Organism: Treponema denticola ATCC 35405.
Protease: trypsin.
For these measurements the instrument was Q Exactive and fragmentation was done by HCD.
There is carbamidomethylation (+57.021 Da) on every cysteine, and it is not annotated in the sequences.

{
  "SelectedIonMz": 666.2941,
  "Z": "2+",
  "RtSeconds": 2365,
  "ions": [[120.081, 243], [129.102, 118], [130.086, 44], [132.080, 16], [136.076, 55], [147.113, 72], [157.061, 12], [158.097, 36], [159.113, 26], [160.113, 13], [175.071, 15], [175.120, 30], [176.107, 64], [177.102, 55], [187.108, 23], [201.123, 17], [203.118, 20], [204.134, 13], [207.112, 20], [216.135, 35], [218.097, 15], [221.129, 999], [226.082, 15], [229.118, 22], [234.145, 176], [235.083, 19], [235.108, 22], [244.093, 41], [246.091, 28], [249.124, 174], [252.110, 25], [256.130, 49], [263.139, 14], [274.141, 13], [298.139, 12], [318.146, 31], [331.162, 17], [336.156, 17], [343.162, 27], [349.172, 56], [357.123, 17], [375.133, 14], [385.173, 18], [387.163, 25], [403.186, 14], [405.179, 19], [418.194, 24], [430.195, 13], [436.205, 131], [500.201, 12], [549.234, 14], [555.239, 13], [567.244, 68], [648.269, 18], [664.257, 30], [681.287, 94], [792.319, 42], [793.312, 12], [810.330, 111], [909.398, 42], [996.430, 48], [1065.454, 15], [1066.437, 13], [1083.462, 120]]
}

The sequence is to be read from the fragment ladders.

With a charge of 2+, the precursor at m/z 666.2941 amounts to 1330.574 Da as a neutral molecule.

The y ladder begins at 19.018 (water plus a proton) and is read from the C-terminus:
y1 147.113: +128.095 = K
y2 234.145: +87.032 = S
y3 349.172: +115.027 = D
y4 436.205: +87.033 = S
y5 567.244: +131.039 = M
y6 681.287: +114.043 = N
y7 810.330: +129.043 = E
y8 909.398: +99.068 = V
y9 996.430: +87.032 = S
y10 1083.462: +87.032 = S
Last y ion to MH+: 248.12 = a gap that could be F + T

b-ion series, N-terminus onward, starting at 1.007 (a proton):
b2 249.124: +248.117 = a gap that could be F + T
b3 336.156: +87.032 = S

These singly charged ions give only part of the sequence: (248.117 Da)SSVENMSDSK.

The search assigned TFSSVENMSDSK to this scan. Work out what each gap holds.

248.117 = TF (calculated 248.116)
Its calculated mass is 1330.571 Da, and the precursor gives 1330.574.

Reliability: high, 99%
Labelled peaks: F immonium (120.081); y1-H2O (129.102); y1-NH3 (130.086); y1 (147.113); internal SS-H2O (157.061); internal SV-CO (159.113); internal SS (175.071); internal SV (187.108); internal VE-CO (201.123); internal FS-CO (207.112); y2-H2O (216.135); internal NM-CO (218.097); a2 (221.129); internal EN-H2O (226.082); internal VE (229.118); y2 (234.145); internal FS (235.108); internal EN (244.093); internal NM (246.091); b2 (249.124); internal SSV-H2O (256.130); internal SSV (274.141); b3-H2O (318.146); y3-H2O (331.162); b3 (336.156); internal VEN (343.162); y3 (349.172); internal ENM-H2O (357.123); internal ENM (375.133); b4-H2O (405.179); y4-H2O (418.194); internal SVEN (430.195); y4 (436.205); y5-H2O (549.234); y5 (567.244); y6-NH3 (664.257); y6 (681.287); y7-H2O (792.319); y7-NH3 (793.312); y7 (810.330); y8 (909.398); y9 (996.430); y10-H2O (1065.454); y10-NH3 (1066.437); y10 (1083.462)